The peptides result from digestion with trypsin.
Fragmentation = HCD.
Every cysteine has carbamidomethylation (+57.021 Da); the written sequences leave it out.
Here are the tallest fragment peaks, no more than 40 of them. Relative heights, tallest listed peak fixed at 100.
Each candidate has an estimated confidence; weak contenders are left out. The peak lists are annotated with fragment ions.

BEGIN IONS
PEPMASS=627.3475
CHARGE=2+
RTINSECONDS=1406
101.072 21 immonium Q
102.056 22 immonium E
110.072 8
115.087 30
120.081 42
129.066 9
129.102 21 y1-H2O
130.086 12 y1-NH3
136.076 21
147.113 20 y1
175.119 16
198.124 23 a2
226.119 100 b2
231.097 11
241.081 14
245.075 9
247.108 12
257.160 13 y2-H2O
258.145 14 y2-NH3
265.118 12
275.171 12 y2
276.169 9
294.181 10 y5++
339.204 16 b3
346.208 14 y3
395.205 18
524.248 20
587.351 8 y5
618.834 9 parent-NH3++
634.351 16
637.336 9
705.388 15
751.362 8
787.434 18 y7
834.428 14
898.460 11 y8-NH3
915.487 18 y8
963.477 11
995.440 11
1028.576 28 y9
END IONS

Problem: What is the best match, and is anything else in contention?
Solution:
1) PQIQAEQLAQK (confident)

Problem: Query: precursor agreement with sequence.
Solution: Against the calculated m/z of 627.3461, the error is +2.3 ppm.

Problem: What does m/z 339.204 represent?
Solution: The ion b3 gives the peak at m/z 339.204; it corresponds to the first 3 residues (PQI), charge 1+.

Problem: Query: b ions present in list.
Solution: b2 and b3.